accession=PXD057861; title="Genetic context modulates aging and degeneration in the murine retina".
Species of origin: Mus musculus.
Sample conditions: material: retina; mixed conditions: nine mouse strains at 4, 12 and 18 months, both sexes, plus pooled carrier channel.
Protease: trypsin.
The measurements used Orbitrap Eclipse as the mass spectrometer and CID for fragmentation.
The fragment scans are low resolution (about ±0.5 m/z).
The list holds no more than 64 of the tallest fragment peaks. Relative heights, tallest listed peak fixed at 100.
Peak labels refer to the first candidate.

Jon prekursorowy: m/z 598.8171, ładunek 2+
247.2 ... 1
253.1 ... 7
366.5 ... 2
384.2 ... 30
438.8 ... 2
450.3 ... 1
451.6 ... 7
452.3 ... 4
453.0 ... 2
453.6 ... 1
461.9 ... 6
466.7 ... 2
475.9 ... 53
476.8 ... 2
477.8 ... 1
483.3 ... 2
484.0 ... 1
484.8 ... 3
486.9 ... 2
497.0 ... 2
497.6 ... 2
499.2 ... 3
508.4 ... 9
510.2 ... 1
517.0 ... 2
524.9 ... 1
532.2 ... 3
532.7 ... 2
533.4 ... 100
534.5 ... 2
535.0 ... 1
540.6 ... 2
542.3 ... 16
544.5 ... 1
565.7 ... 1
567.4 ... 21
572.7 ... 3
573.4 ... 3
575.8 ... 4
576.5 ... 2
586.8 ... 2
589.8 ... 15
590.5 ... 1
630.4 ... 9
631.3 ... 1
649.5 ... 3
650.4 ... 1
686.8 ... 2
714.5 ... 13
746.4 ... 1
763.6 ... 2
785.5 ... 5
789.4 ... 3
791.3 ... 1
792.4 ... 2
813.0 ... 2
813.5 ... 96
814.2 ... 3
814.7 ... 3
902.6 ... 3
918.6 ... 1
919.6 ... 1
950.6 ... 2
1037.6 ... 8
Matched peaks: [(384.2, "y3"), (452.3, "b1"), (475.9, "b5 2+"), (533.4, "b6 2+"), (567.4, "b2"), (589.8, "precursor-H2O 2+"), (630.4, "y5"), (631.3, "y5 isotope"), (714.5, "b3"), (785.5, "a4"), (813.5, "b4"), (950.6, "b5"), (1037.6, "a6")]
Ranked matches:
1. [+304.2071]-FDFVHDL - 0.99
Modifications: a TMTpro tag on the N-terminus
Theoretical neutral mass: 1195.6198 Da
Matched intensity: 72%
Cleavages seen: 6 of 6
Neutral mass: 1195.620 Da
Residues the ladder does not order: none